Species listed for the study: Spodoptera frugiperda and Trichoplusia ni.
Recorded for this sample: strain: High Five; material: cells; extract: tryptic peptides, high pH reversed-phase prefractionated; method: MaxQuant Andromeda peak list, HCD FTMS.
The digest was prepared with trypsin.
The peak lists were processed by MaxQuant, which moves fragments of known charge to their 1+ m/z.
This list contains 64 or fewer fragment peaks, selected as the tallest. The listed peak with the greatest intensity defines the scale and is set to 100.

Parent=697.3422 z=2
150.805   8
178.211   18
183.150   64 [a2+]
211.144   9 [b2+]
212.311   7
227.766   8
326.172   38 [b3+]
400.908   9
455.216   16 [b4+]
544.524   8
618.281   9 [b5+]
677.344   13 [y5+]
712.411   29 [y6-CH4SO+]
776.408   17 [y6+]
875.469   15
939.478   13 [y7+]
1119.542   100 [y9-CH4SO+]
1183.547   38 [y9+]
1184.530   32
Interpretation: PIDEYVVQQM[Oxidation]R (99%)
Elemental formula: C60H96N16O20S; Monoisotopic mass: 1392.6708 Da; Share of listed intensity explained: 77%; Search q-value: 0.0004; Neutral mass: 1392.670 Da; Order not fixed by the main ion series: P1-I2, V7-R11